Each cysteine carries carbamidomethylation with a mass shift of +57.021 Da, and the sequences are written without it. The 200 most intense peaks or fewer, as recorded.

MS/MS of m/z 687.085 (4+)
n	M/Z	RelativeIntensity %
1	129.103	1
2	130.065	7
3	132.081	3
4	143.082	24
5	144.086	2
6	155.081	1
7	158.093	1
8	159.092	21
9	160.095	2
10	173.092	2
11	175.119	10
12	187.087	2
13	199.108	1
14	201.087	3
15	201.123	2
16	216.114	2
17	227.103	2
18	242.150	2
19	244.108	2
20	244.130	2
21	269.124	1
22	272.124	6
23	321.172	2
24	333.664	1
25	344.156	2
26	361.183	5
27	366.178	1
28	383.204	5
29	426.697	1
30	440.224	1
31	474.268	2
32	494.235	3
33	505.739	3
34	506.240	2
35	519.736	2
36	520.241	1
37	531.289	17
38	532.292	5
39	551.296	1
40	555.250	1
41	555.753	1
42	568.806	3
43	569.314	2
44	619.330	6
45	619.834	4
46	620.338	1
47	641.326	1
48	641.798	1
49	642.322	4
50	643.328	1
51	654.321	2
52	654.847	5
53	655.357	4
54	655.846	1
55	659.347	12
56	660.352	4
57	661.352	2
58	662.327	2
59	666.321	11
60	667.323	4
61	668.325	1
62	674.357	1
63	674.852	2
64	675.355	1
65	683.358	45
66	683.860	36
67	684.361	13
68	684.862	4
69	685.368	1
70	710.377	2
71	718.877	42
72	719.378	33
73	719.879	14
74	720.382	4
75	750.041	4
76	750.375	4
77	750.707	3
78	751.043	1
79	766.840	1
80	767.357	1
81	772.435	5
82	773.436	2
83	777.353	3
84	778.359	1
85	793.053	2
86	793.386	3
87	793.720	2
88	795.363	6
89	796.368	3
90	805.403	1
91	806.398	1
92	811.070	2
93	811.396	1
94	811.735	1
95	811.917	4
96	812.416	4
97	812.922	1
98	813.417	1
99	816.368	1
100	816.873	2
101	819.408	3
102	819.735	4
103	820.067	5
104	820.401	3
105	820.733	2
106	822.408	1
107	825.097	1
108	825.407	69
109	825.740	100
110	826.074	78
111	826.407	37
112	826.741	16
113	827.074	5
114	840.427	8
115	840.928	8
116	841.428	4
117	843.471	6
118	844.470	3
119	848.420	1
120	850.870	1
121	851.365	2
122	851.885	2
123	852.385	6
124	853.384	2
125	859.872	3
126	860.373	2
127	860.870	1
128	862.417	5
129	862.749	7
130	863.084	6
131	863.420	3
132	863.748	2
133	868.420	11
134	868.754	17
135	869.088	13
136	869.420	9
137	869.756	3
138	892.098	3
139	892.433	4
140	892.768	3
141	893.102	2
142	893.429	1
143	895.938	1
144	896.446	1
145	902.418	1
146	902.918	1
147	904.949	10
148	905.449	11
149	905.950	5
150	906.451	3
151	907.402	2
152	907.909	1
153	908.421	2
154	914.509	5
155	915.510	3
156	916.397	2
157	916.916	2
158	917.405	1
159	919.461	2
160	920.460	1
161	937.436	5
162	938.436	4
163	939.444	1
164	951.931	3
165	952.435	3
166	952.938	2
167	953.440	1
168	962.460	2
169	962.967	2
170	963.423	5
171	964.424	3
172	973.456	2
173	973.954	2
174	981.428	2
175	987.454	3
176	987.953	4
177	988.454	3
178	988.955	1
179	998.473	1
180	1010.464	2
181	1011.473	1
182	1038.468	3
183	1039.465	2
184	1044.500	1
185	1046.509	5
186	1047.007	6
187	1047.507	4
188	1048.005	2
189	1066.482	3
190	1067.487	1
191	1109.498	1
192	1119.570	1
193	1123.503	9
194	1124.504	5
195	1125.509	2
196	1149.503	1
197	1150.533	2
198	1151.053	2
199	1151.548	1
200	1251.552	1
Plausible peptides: unassigned
Observed mass: 2744.311 Da

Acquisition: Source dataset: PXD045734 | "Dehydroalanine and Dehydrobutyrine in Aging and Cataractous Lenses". Sample origin: Homo sapiens. Digestion protease: trypsin. The peptide ions were fragmented by HCD; the mass spectrometer was Q Exactive.